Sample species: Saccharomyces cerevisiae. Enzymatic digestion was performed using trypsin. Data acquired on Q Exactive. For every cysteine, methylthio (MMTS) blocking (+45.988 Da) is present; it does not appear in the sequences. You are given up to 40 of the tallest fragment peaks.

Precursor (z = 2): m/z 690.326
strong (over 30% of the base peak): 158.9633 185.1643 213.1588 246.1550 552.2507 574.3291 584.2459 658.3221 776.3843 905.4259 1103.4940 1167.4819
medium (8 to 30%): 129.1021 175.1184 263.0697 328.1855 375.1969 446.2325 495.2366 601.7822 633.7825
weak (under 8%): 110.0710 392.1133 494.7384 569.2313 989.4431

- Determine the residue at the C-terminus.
  Arginine (R).

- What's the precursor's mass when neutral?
  1378.637 Da. Working: subtract the proton mass 1.00728 from the m/z, then multiply by 2.

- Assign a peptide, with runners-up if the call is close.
  LVDM[Oxidation]ESDKAEAR - high, 99%

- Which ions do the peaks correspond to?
  175.1184 [y1], 185.1643 [a2], 213.1588 [b2], 246.1550 [y2], 263.0697 [internal-DM[Oxidation]], 328.1855 [b3], 375.1969 [y3], 392.1133 [internal-DM[Oxidation]E], 446.2325 [y4], 552.2507 [y10-64^2+], 574.3291 [y5], 584.2459 [y10^2+], 601.7822 [y11-64^2+], 633.7825 [y11^2+], 658.3221 [parent-64^2+], 776.3843 [y7], 905.4259 [y8], 1103.4940 [y10-64], 1167.4819 [y10]

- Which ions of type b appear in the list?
  b2 and b3.

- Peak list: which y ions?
  y1, y2, y3, y4, y5, y7, y8, y10 and y11.